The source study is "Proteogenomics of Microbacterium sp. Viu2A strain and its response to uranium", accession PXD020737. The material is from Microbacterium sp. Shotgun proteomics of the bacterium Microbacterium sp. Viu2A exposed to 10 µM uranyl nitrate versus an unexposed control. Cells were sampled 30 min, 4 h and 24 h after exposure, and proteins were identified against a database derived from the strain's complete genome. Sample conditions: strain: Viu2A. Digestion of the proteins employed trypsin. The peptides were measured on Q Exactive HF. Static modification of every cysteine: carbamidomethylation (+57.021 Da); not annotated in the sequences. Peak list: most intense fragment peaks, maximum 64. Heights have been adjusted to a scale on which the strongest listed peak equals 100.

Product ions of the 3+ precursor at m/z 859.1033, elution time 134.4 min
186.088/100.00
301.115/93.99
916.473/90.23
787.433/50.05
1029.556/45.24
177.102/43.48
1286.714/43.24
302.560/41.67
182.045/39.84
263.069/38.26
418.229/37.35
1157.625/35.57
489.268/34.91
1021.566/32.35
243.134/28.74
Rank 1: ANDM[Oxidation]SSQLLEAIEKLEAEVAAAQK
Conf.: 0.90
Alternatives: nothing close
Chemical formula: C108H183N29O41S | Monoisotopic mass: 2574.2847 Da | Matched intensity: 59% | Bonds covered: 5 of 23 | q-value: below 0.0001 | Source protein: DNA repair ATPase (MLI01_19190, A0A4Y4B9R2) | Residues: 401-424 | Neutral mass: 2574.288 Da | Residues whose order the peaks leave open: A1-N2, M4-K14, A17-K24
Peak labels: 186.088 b2; 243.134 int(LE); 263.069 int(DM[Oxidation]); 301.115 b3; 787.433 y8; 916.473 y9; 1029.556 y10